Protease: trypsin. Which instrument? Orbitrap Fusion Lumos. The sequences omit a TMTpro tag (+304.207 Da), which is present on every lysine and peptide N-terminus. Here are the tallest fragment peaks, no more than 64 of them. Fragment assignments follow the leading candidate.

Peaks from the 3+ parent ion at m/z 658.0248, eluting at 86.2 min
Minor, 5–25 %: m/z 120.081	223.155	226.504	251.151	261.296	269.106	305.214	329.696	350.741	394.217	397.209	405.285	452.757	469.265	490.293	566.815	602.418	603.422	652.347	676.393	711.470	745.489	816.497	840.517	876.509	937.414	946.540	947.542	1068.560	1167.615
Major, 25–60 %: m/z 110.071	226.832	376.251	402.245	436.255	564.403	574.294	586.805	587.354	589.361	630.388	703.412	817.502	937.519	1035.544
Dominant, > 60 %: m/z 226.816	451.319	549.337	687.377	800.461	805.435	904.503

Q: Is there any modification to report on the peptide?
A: Yes, it is modified: deamidation on Q5.

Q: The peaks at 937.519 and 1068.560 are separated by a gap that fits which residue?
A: A difference of 131.041 is observed; it matches methionine (M), residue mass 131.040.

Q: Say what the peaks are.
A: 402.25: y4 | 574.29: y6 +GD | 687.38: y7 +I | 800.46: y8 +I | 937.52: y9 +H | 469.27: y9++ | 1068.56: y10 +M | 376.25: b1 +A | 490.29: b2 +N | 589.36: b3 +V | 676.39: b4 +S | 805.44: b5 +Q(deam) | 904.50: b6 +V | 1035.54: b7 +M | 586.81: b8++ +H | 876.51: a6 | 652.35: prec-NH3+++ | 223.16: int(HI-CO) | 251.15: int(HI) | 269.11: int(MH) | 110.07: immonium H | 305.21: tag ion

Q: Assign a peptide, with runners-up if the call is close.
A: ANVSQ(deam)VMHIIGDVAGR (0.99)

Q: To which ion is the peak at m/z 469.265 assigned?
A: The peak at m/z 469.265 belongs to y9++, i.e. the last 9 residues (HIIGDVAGR), charge 2+.

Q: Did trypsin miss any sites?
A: No missed sites.

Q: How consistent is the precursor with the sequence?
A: We calculate m/z 658.0250, so the error is -0.3 ppm.